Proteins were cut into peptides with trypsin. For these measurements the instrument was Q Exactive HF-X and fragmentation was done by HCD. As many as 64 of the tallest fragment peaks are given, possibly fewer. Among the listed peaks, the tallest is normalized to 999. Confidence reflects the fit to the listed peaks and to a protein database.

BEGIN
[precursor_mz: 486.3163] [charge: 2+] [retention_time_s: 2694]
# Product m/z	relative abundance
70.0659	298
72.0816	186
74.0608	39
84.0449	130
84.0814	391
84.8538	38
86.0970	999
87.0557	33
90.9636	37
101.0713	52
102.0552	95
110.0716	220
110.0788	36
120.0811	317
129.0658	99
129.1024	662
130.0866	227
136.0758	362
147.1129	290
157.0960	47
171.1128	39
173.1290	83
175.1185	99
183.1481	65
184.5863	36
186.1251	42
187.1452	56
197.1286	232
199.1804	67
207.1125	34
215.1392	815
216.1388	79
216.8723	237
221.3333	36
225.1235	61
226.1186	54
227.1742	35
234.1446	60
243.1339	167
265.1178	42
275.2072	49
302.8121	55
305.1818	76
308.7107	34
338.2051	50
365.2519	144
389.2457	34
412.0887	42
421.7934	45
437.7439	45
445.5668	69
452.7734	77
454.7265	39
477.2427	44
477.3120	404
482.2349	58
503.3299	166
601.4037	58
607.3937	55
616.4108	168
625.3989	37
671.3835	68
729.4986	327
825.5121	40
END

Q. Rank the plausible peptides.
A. EILIRLSK
Estimated confidence: 0.99

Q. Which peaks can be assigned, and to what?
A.
84.0449 immonium E-H2O
84.0814 immonium K-NH3
86.0970 immonium L/I
102.0552 a1
129.1024 y1-H2O
130.0866 y1-NH3
147.1129 y1
199.1804 internal-IL-CO
215.1392 a2
225.1235 b2-H2O
227.1742 internal-IL
234.1446 y2
243.1339 b2
308.7107 y5++
338.2051 b3-H2O
365.2519 y6++
421.7934 y7++
477.3120 prec-H2O++
503.3299 y4
607.3937 b5-H2O
616.4108 y5
625.3989 b5
729.4986 y6
825.5121 b7

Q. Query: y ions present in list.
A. y1, y2, y4, y5, y6 and y7.

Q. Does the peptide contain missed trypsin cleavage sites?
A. 1; cleavage was missed after R5.

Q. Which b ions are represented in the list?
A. b2, b5 and b7.